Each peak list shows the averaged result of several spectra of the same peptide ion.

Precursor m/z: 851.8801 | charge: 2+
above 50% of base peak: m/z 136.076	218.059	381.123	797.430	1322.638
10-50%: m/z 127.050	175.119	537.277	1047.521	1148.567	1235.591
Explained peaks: y1 175.119, y4 537.277, y6 797.430, y8 1047.521, y9 1148.567, y11 1322.638, b2 218.059, b3 381.123, Y immonium 136.076
Best match: C[Carbamidomethyl]GYSSTSYFINTFR
Confidence: secure, 99%
Elemental formula: C76H107N19O24S | Monoisotopic mass: 1701.7457 Da | Share of listed intensity explained: 89% | Protein match: HTH-type transcriptional regulator GadW (gadW, P63201) | Protein positions: 210-223 | Taxon: Escherichia coli | Order taken from the database: C1-G2, S7-Y8, F9-I10, N11-F13

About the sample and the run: Derived from Escherichia coli. Fragmentation was carried out by HCD.